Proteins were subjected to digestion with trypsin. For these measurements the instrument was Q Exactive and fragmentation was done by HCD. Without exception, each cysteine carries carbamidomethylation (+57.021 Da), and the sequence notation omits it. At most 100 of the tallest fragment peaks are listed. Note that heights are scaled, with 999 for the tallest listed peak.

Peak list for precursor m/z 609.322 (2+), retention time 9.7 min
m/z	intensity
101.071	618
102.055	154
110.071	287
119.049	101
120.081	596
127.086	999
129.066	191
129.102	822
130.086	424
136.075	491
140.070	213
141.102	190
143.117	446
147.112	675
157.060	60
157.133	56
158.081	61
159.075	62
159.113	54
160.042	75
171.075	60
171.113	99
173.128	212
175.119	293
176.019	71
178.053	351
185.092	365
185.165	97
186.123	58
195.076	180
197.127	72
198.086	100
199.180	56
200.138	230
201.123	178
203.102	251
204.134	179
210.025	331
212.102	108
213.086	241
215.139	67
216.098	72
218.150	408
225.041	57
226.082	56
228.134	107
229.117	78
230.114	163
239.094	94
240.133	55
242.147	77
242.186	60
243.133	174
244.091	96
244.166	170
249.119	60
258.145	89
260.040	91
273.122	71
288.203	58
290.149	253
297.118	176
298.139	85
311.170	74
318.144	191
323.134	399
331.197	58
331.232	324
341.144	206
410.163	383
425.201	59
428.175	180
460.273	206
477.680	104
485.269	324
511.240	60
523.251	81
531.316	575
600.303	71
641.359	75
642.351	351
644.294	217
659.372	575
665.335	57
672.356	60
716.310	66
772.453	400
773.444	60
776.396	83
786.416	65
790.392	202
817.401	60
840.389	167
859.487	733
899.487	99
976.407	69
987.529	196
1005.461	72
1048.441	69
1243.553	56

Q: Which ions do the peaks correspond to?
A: y1 +K (147.11) | y2 +A (218.15) | y3 +L (331.23) | y4 +E (460.27) | y5 +A (531.32) | y6 +Q (659.37) | y7 +L (772.45) | y8 +S (859.49) | y9 +Q (987.53) | y1-H2O (129.10) | y1-NH3 (130.09) | y2-H2O (200.14) | y2-NH3 (201.12) | y6-H2O (641.36) | y6-NH3 (642.35) | y9-H2O++ (485.27) | b2-H2O (213.09) | b3-H2O (341.14) | b4-H2O (428.18) | a1 (102.06) | a2 (203.10) | immonium Q (101.07)

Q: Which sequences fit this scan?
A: ETQSLQAELAK (very strong, 99%)